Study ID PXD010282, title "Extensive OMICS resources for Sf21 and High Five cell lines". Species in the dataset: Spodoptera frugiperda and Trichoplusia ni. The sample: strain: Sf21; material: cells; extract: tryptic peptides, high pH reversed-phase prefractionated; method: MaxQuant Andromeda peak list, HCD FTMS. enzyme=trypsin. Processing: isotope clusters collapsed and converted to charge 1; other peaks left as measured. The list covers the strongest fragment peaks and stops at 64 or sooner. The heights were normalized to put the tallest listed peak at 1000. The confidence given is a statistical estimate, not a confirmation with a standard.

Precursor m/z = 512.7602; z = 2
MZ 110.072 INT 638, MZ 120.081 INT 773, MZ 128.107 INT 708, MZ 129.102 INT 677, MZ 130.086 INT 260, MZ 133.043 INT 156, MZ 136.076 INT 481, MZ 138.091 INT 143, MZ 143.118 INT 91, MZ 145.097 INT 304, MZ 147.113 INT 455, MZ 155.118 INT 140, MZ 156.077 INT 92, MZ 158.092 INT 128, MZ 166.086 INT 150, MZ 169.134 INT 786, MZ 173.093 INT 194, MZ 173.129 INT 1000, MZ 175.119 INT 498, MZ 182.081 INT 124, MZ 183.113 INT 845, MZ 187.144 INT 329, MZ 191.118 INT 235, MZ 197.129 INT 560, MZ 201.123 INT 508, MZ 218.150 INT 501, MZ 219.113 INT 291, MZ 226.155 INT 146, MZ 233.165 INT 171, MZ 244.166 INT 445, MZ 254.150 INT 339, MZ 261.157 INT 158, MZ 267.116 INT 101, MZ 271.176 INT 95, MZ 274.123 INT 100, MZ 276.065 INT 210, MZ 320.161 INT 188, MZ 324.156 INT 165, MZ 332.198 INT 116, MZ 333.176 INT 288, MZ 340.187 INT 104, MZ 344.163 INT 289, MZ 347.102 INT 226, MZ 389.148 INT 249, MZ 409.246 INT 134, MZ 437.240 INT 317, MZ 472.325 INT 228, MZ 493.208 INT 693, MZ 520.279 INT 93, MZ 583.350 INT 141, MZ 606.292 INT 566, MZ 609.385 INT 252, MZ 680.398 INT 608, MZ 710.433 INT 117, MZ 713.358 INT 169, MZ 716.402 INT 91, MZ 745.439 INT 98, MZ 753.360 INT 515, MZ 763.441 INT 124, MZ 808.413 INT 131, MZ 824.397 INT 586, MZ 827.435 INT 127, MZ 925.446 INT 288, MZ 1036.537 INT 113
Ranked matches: {"VTAFLC[Carbamidomethyl]DAK": "near certain"}
Matched intensity: 55%
Cleavages seen: 8 of 8
Observed mass: 1023.506 Da
Order not fixed by the main ion series: none
Fragment assignments:
mz,ion
120.081,immonium F
129.102,y1-H2O
130.086,y1-NH3
133.043,immonium C(cam)
145.097,int TA-CO
147.113,y1
173.093,int TA
173.129,a2
183.113,b2-H2O
191.118,int AF-CO
201.123,b2
218.150,y2
219.113,int AF
244.166,a3
254.150,b3-H2O
274.123,int LC[Carbamidomethyl]
276.065,int C[Carbamidomethyl]D
320.161,int TAF
332.198,int AFL
333.176,y3
347.102,int C[Carbamidomethyl]DA
389.148,int LC[Carbamidomethyl]D
493.208,y4
606.292,y5
753.360,y6
824.397,y7
925.446,y8